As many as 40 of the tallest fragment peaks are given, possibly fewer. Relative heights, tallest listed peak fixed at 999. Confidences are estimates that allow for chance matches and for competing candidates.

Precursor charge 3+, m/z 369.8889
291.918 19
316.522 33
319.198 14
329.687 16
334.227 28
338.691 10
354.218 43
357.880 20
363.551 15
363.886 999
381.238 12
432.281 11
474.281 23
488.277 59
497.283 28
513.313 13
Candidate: VRKEYITAK
Est. probability: 40%
Lower-ranked matches: IRDKYITAK - 30%
The fragments do not clearly separate these candidates.
Observed mass: 1106.645 Da
Assigned peaks for the leading candidate: 319.20 -> y3, 329.69 -> b5-H2O²⁺, 338.69 -> b5²⁺, 363.89 -> parent-H2O³⁺, 432.28 -> y4, 513.31 -> b4

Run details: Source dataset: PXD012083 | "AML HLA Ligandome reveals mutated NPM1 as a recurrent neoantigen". Sample from Homo sapiens. Recorded for this sample: material: peripheral blood mononuclear cells; clinical group: acute myeloid leukemia; extract: HLA-bound peptides (immunoprecipitation). No protease step here; the peptides were measured undigested. Fragmentation: CID.